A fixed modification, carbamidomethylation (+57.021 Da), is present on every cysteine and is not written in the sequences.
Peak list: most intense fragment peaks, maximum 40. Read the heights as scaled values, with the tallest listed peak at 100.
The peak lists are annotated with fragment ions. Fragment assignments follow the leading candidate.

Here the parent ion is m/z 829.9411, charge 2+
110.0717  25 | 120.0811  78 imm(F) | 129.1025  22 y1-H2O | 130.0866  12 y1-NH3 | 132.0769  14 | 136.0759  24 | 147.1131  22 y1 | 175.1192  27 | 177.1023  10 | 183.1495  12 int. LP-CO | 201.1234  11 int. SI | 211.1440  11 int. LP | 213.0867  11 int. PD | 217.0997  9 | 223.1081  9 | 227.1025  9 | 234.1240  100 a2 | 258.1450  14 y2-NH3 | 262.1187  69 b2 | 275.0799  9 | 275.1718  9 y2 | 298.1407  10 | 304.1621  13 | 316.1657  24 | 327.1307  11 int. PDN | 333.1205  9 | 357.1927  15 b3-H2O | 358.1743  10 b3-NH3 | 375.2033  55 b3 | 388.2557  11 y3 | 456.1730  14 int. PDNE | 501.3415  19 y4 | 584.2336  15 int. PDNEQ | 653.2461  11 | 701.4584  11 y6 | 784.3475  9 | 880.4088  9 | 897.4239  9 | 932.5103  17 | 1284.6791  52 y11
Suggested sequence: NFLPDNEQSILLQK
Chance of being right: 0.99
Modifications: none; Chemical formula: C74H119N19O24; Calculated monoisotopic mass: 1657.8675 Da; Intensity explained: 70%; Precursor neutral mass: 1657.868 Da; Residues the ladder does not order: N1-F2, P4-Q8, S9-I10

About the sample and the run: The study covers Spodoptera frugiperda and Trichoplusia ni. Conditions of this sample: strain: Sf21; material: cells; extract: tryptic peptides, high pH reversed-phase prefractionated; method: MaxQuant Andromeda peak list, HCD FTMS. The proteins were cleaved with trypsin. Fragments with a clear isotope pattern were recalculated as singly charged ions.